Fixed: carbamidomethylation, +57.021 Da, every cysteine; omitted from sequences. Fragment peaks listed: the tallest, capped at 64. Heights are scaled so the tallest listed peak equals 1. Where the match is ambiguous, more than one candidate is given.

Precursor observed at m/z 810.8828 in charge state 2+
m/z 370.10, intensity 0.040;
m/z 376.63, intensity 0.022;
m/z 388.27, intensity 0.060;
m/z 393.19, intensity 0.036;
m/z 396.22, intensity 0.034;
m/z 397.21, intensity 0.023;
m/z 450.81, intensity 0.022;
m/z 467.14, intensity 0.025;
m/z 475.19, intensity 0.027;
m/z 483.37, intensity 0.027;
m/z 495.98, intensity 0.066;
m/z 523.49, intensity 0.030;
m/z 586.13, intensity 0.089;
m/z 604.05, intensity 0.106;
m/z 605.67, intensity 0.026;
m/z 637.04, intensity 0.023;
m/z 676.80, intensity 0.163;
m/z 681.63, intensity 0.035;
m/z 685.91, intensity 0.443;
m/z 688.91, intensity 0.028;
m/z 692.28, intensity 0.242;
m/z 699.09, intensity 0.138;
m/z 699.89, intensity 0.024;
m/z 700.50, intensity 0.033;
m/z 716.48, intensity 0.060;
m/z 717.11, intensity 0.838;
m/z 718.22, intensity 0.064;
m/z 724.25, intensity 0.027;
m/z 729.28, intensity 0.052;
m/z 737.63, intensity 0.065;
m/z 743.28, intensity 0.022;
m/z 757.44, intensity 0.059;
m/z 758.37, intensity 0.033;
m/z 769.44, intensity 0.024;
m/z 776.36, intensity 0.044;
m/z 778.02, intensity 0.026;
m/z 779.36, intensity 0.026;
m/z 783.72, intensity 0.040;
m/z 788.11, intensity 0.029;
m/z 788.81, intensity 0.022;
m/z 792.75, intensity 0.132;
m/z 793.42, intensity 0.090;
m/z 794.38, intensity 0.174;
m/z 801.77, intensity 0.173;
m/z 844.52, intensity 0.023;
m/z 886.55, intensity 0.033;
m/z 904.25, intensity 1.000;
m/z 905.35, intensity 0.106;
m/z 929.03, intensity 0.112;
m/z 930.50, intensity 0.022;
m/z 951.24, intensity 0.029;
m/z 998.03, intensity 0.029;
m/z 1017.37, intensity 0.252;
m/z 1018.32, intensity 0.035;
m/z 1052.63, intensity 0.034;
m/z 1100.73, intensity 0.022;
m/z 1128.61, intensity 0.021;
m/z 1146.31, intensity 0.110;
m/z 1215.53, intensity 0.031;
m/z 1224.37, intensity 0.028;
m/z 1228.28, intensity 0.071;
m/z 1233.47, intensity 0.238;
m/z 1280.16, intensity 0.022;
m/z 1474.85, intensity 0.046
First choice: YSHSEIPDSPDFVK (confidence 99%)
Molecular formula: C73H105N17O25
Precursor error: +2.6 ppm
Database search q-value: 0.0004
Protein: Acetolactate synthase (C8U37_10844, A0A2T5IKX7)
Observed mass: 1619.751 Da
Residues whose order the peaks leave open: Y1-S2, P7-D8, S9-D11, F12-K14
Fragment ions: 393.19 (y3), 692.28 (y6), 904.25 (y8), 1017.37 (y9), 1146.31 (y10), 1233.47 (y11), 685.91 (y12²⁺), 604.05 (b5), 717.11 (b6), 1228.28 (b11), 676.80 (y12-H2O²⁺), 370.10 (b3-H2O), 586.13 (b5-H2O), 699.09 (b6-H2O), 801.77 (prec-H2O²⁺), 699.89 (b6-H2O isotope), 718.22 (b6 isotope), 905.35 (y8 isotope), 1018.32 (y9 isotope)

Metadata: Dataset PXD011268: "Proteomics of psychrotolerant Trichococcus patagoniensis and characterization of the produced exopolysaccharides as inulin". The biological material was derived from Trichococcus patagoniensis. The sample: strain: DSM 18806T; material: cells; treatment: growth at 30 °C; extract: French press lysate, in-gel tryptic digest; fraction: gel slice b. The proteins underwent trypsin digestion. The measurements used LTQ Orbitrap as the mass spectrometer and CID for fragmentation. Fragment tolerance: 0.5 m/z.